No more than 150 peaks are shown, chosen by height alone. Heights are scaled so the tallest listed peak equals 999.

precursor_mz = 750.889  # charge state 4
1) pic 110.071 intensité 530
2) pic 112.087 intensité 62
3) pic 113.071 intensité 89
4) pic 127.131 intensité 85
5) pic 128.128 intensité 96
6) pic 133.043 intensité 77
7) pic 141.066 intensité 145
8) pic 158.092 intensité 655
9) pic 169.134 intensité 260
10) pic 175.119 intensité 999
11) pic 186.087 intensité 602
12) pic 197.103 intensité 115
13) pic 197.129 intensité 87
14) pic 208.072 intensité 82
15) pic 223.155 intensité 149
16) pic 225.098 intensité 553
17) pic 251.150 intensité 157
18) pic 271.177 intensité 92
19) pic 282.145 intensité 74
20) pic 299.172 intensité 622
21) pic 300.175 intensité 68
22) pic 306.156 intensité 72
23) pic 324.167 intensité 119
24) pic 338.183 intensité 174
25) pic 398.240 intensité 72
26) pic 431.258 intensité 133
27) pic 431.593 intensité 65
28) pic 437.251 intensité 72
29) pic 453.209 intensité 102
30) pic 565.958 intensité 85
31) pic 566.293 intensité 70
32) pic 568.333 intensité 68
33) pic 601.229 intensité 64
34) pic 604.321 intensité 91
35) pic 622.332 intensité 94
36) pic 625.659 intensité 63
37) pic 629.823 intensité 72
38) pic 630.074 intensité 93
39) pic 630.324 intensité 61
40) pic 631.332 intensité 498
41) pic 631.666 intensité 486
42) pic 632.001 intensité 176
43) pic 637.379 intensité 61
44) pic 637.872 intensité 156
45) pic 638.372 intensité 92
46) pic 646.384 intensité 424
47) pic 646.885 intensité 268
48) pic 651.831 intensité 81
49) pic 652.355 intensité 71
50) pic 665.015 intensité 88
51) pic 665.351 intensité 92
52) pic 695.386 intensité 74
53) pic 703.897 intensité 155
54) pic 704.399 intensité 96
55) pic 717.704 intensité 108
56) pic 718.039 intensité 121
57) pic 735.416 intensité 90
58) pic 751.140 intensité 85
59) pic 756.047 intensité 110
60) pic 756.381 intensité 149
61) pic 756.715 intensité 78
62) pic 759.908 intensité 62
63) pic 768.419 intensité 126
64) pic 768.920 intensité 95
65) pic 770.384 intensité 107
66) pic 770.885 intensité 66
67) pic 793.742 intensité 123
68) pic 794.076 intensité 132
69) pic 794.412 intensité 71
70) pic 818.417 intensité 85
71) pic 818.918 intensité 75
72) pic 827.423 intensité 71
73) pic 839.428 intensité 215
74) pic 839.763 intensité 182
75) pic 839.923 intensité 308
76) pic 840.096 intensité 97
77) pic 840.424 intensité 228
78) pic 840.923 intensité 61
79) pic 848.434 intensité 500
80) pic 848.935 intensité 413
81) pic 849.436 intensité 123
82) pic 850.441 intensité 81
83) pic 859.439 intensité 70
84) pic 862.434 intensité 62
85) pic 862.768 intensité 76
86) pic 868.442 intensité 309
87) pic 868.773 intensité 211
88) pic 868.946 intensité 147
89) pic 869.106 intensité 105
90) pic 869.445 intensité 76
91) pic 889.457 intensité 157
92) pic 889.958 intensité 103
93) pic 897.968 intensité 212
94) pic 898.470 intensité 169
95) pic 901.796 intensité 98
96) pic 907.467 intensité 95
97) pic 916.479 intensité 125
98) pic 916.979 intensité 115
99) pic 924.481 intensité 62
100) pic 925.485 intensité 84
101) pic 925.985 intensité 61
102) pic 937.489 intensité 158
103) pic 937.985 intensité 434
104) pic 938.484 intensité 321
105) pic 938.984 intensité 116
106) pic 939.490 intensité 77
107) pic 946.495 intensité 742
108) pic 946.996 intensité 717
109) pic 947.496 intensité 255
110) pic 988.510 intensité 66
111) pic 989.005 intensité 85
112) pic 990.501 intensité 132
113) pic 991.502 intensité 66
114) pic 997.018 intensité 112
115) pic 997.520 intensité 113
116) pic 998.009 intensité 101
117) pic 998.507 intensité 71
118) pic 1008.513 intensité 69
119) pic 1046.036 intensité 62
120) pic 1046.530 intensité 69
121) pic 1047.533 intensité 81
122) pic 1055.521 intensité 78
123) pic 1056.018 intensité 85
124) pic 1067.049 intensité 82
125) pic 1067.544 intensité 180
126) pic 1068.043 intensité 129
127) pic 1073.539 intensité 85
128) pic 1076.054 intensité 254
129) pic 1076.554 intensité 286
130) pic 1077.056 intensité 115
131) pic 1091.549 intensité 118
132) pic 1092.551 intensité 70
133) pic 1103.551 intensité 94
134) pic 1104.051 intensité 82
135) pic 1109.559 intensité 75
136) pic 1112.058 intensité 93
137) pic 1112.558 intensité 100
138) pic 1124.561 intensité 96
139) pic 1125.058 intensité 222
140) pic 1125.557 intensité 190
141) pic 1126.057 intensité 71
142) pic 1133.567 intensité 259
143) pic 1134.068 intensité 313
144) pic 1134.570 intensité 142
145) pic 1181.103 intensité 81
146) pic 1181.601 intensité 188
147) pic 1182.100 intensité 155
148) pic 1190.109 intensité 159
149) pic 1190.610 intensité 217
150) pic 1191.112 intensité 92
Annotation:
175.12	y1 +R
652.36	y5
646.38	y11(2+)
431.26	y11(3+)
703.90	y12(2+) +D
768.42	y13(2+) +E
848.43	y14(2+) +C(+57.02)
565.96	y14(3+)
897.97	y15(2+) +V
946.50	y16(2+) +P
631.33	y16(3+)
997.02	y17(2+) +T
665.02	y17(3+)
1047.53	y18(2+) +T
1076.05	y19(2+) +G
717.70	y19(3+)
1133.57	y20(2+) +D
756.05	y20(3+)
1190.11	y21(2+) +L
793.74	y21(3+)
839.43	y22(3+) +H
868.44	y23(3+) +S
186.09	b2 +NA
299.17	b3 +L
398.24	b4 +V
622.33	b6 +SH
735.42	b7 +L
907.47	b9 +DG
1008.51	b10 +T
1109.56	b11 +T
637.38	y11-H2O(2+)
637.87	y11-NH3(2+)
695.39	y12-NH3(2+)
759.91	y13-NH3(2+)
839.92	y14-NH3(2+)
937.49	y16-H2O(2+)
937.99	y16-NH3(2+)
988.51	y17-NH3(2+)
1067.05	y19-H2O(2+)
1067.54	y19-NH3(2+)
1124.56	y20-H2O(2+)
1125.06	y20-NH3(2+)
1181.10	y21-H2O(2+)
1181.60	y21-NH3(2+)
282.15	b3-NH3
604.32	b6-H2O
889.46	b9-H2O
990.50	b10-H2O
1091.55	b11-H2O
158.09	a2
271.18	a3
169.13	PV-CO internal
197.10	SH-CO internal
197.13	PV internal
223.16	HL-CO internal
225.10	SH internal
251.15	HL internal
306.16	VSH-H2O internal
324.17	VSH internal
338.18	SHL internal
437.25	LVSH internal
453.21	SHLD internal
601.23	PVC(+57.02)ED internal
110.07	imm(H)
112.09	imm(R-NH3)
133.04	imm(C(cam))
127.13	reporter ion
128.13	reporter ion
300.18	b3 iso1
431.59	y11(3+) iso1
566.29	y14(3+) iso1
631.67	y16(3+) iso1
632.00	y16(3+) iso2
638.37	y11-NH3(2+) iso1
646.89	y11(2+) iso1
665.35	y17(3+) iso1
704.40	y12(2+) iso1
718.04	y19(3+) iso1
756.38	y20(3+) iso1
756.72	y20(3+) iso2
768.92	y13(2+) iso1
794.08	y21(3+) iso1
794.41	y21(3+) iso2
839.76	y22(3+) iso1
840.10	y22(3+) iso2
840.42	y22(3+) iso3
848.94	y14(2+) iso1
849.44	y14(2+) iso2
868.77	y23(3+) iso1
869.11	y23(3+) iso2
869.45	y23(3+) iso3
898.47	y15(2+) iso1
938.48	y16-NH3(2+) iso1
938.98	y16-NH3(2+) iso2
939.49	y16-NH3(2+) iso3
947.00	y16(2+) iso1
947.50	y16(2+) iso2
989.01	y17-NH3(2+) iso1
991.50	b10-H2O iso1
997.52	y17(2+) iso1
1068.04	y19-NH3(2+) iso1
1076.55	y19(2+) iso1
1077.06	y19(2+) iso2
1092.55	b11-H2O iso1
1125.56	y20-NH3(2+) iso1
1126.06	y20-NH3(2+) iso2
1134.07	y20(2+) iso1
1134.57	y20(2+) iso2
1182.10	y21-NH3(2+) iso1
1190.61	y21(2+) iso1
1191.11	y21(2+) iso2
Leading candidate: NALVSHLDGTTPVC(+57.02)EDIGRSLLTYGRR (prob. 99%)
PTMs: carbamidomethylation on C14; Elemental formula: C127H210N40O42S; Calculated monoisotopic mass: 2999.5247 Da; Share of listed intensity explained: 86%; Species: Mus musculus; Residues whose order the peaks leave open: N1-A2, I17-L22, T23-R26

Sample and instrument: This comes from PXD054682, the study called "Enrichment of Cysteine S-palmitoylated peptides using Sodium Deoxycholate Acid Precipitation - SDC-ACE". The study covers Acyrthosiphon pisum and Mus musculus. Sample conditions: material: tissue membrane protein fraction (pooled TMT mix of six tissues); tmt channels: kidney, heart, brain, liver, brown adipose tissue, white adipose tissue (2 replicates each), tissue mixture; extract: SDC-ACE enriched de-palmitoylated peptides; method: TMTpro labelling, high pH RP fractionation, Orbitrap Exploris 480, HCD; fraction: high pH fraction 05. Digestion protease: trypsin. Fragmentation = HCD.